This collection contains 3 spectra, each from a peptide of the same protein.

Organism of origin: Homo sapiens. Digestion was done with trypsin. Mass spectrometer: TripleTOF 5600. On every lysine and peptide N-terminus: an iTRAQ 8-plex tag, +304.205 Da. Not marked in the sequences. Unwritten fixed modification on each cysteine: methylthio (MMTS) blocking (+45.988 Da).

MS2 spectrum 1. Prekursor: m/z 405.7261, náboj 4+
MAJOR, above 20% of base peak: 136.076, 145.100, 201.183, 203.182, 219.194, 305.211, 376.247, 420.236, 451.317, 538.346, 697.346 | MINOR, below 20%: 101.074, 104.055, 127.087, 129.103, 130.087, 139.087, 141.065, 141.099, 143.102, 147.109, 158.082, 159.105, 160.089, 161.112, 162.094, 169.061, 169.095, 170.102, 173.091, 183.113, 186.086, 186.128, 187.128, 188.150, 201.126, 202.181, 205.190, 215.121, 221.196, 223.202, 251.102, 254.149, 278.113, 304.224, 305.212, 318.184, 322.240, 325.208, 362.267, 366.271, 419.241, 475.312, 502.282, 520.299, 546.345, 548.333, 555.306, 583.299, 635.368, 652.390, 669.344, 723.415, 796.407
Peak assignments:
mz,ion
451.317,y1
538.346,y2
652.390,y3
723.415,y4
420.236,b1
583.299,b2
697.346,b3
796.407,b4
635.368,y3-17
318.184,y3-17^2+
555.306,a2
669.344,a3
136.076,imm Y
305.211,tag ion
Candidates:
* DYNVTANSK	99%

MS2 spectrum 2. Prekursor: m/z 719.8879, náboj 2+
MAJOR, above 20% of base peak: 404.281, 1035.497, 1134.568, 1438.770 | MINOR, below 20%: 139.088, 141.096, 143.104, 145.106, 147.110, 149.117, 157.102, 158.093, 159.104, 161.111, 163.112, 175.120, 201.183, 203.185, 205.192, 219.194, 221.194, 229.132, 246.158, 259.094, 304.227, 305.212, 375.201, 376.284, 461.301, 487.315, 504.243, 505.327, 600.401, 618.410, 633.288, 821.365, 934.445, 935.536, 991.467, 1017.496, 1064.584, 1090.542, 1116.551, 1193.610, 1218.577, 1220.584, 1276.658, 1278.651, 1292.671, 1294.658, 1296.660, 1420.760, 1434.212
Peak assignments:
mz,ion
175.120,y1
246.158,y2
375.201,y3
504.243,y4
633.288,y5
821.365,y7
934.445,y8
1035.497,y9
404.281,b1
505.327,b2
618.410,b3
935.536,b6
1064.584,b7
1193.610,b8
158.093,y1-17
229.132,y2-17
1017.496,y9-18
487.315,b2-18
600.401,b3-18
376.284,a1
1438.770,precursor
305.212,tag ion
Candidates:
* VTLTSEEEAR	99%

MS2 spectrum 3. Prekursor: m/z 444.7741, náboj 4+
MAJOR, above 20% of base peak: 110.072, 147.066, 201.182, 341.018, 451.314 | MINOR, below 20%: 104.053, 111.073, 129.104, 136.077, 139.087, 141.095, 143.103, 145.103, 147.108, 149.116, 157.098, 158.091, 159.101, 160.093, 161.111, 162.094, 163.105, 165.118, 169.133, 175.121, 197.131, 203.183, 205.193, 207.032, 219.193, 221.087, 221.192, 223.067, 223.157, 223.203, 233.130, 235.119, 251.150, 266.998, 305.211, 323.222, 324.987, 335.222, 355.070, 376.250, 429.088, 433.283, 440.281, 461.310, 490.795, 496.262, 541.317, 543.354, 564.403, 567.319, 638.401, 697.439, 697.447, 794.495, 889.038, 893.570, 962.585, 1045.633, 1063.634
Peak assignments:
mz,ion
451.314,y1
564.403,y2
461.310,b1
697.439,b3
794.495,b4
893.570,b5
490.795,b6^2+
541.317,b7^2+
543.354,b2-17
962.585,b6-18
1063.634,b7-18
104.053,imm M
110.072,imm H
305.211,tag ion
Candidates:
* RVHPVSTMIK	99%

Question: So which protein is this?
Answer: L-lactate dehydrogenase A chain (LDHA, P00338).

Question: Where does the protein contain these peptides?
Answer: DYNVTANSK (82-90), RVHPVSTMIK (269-278), VTLTSEEEAR (306-315).

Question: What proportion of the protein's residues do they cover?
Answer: A total of 29 of 332 residues (9%).